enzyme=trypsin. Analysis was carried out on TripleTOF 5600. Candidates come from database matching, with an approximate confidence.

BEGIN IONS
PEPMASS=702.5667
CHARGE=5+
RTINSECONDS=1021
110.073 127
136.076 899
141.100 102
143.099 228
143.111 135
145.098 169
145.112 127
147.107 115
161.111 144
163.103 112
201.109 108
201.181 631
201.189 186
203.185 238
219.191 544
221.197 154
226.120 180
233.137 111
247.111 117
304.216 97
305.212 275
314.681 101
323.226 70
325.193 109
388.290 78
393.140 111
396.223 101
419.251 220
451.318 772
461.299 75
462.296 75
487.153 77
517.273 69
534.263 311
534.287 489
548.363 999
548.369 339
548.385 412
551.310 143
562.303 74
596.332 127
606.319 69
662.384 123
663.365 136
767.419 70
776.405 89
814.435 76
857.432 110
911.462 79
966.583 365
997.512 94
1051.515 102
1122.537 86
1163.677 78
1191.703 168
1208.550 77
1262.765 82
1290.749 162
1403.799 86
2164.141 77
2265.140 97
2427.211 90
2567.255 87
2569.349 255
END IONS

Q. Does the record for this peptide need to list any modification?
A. Yes (an iTRAQ 8-plex tag on the N-terminus, an iTRAQ 8-plex tag on K3 and an iTRAQ 8-plex tag on K22).

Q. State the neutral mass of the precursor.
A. 3507.797 Da, the result of (m/z minus 1.00728) times 5.

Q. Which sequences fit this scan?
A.
1. [+304.2054]-NDK[+304.2054]PQVASESVDREYLEYNDPK[+304.2054]: near certain

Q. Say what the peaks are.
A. y(1)+ (451.318); y(2)+ (548.369); b(1)+ (419.251); b(2)+ (534.287); b(3)+ (966.583); b(5)+ (1191.703); b(6)+ (1290.749); b(14)+ (2164.141); b(15)+++ (776.405); b(17)+ (2569.349); b(18)+++ (911.462); y(6)-H2O+ (1051.515); a(6)+ (1262.765); internal-YND (393.140); internal-PQVA (396.223); Imm-Y (136.076); cleaved tag (305.212)

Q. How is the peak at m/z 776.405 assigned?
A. It is b(15)+++ at m/z 776.405: the first 15 residues (NDKPQVASESVDREY), charge 3+.